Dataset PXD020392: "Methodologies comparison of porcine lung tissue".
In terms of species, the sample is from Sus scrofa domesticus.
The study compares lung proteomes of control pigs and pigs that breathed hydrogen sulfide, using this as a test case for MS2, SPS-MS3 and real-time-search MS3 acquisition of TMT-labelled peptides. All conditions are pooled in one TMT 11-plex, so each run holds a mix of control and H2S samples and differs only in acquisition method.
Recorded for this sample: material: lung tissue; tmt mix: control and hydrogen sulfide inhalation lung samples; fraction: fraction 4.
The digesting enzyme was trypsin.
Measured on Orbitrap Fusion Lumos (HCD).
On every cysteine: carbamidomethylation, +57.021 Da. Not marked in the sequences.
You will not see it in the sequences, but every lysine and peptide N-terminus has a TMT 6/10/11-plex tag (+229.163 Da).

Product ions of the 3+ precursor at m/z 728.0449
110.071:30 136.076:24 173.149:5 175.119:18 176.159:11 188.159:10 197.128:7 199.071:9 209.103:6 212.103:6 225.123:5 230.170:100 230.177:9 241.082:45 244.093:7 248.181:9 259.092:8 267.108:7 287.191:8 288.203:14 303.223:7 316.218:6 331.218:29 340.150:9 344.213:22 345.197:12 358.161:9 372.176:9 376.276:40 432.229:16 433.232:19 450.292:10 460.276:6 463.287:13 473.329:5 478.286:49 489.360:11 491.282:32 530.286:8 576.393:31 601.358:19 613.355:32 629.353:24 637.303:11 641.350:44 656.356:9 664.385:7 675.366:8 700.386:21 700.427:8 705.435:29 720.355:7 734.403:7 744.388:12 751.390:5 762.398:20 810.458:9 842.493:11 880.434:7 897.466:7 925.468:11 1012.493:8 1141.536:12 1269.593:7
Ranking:
1. NFPSSYSEQAHESLK: 0.99
Chemical formula: C91[13C]8H150N22[15N]2O31
Intensity explained: 44%
Bond coverage: 13 of 14
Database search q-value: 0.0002
Residues the ladder does not order: P3-S4
Explained peaks: 376.28 y1 | 489.36 y2 | 576.39 y3 | 705.44 y4 | 842.49 y5 | 344.21 b1 | 491.28 b2 | 675.37 b4 | 762.40 b5 | 925.47 b6 | 1012.49 b7 | 1141.54 b8 | 1269.59 b9 | 744.39 b5-H2O | 316.22 a1 | 463.29 a2 | 734.40 a5 | 897.47 a6 | 110.07 H immonium | 136.08 Y immonium | 230.17 whole tag